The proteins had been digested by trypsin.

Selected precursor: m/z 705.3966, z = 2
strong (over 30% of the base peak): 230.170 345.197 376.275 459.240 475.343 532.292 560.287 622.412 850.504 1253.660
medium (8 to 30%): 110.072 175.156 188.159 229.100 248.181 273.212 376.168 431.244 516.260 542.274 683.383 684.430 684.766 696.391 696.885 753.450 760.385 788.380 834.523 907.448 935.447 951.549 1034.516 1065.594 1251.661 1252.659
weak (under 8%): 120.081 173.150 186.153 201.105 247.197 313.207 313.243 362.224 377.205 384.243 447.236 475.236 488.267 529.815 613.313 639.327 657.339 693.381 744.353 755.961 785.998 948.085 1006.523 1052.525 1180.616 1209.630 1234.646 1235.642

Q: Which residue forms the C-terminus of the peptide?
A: Residue: lysine (K).

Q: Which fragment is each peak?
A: imm F 120.081, internal PM-CO 201.105, internal PM 229.100, intact tag 230.170, b1 345.197, internal PMF 376.168, y1 376.275, a2 431.244, b2 459.240, internal PMFV 475.236, y2 475.343, a3 532.292, b3-H2O 542.274, b3 560.287, y3 622.412, b4-H2O 639.327, b4 657.339, precursor-H2O^2 696.391, precursor-NH3^2 696.885, y4 753.450, a5 760.385, b5 788.380, y5 850.504, a6 907.448, b6 935.447, y6 951.549, a7 1006.523, b7 1034.516, y7 1065.594

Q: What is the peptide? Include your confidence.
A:
  (tmt)-DNTPMFVK(tmt) 99%

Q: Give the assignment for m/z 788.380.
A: m/z 788.380 represents b5, namely the first 5 residues (DNTPM), charge 1+.

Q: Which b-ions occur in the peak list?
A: b1, b2, b3, b4, b5, b6 and b7.

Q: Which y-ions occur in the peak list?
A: y1, y2, y3, y4, y5, y6 and y7.

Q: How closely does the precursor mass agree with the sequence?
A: The theoretical m/z is 705.3968, which gives an error of -0.3 ppm.